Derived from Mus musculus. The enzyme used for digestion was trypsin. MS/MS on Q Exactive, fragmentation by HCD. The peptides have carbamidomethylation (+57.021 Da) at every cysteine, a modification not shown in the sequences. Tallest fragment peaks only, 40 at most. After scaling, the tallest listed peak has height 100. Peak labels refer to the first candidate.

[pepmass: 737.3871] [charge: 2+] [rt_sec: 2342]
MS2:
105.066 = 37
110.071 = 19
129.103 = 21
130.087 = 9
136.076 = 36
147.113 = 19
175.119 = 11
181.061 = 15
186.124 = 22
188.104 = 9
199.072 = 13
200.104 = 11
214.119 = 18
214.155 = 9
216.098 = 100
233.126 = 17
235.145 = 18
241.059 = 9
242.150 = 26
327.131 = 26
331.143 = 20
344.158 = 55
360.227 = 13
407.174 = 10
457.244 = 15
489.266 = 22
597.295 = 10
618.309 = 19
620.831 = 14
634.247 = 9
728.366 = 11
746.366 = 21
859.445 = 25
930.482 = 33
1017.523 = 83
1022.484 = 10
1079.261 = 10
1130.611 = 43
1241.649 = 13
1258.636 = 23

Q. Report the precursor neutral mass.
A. Computed: 1472.760 Da. Method: (m/z − 1.00728) × 2.

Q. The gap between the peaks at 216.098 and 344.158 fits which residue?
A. Peak-to-peak difference 128.060; matches glutamine (Q), residue mass 128.059.

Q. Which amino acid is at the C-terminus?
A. The residue is lysine (K).

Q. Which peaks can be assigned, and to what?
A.
147.113	y1 +K
360.227	y3 +NV
489.266	y4 +E
618.309	y5 +E
746.366	y6 +Q
859.445	y7 +L
930.482	y8 +A
1017.523	y9 +S
1130.611	y10 +L
216.098	b2 +SQ
344.158	b3 +Q
457.244	b4 +L
129.103	y1-H2O
130.087	y1-NH3
1241.649	y11-NH3
620.831	y11-H2O++
199.072	b2-NH3
327.131	b3-NH3
597.295	b6-H2O
188.104	a2
728.366	prec-H2O++
186.124	NV-CO internal
214.119	NV internal
214.155	QL-CO internal
242.150	QL internal

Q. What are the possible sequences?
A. SQQLSALQEENVK
Confidence in the match: 99%
Other contenders: none

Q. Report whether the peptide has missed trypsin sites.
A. No site was missed.

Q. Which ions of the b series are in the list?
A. b2, b3 and b4.

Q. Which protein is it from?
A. CAP-Gly domain-containing linker protein 1 (Clip1, Q922J3), residues 1122 to 1134.

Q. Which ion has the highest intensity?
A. The annotation at m/z 216.098 is b2, which stands for the first 2 residues (SQ), charge 1+.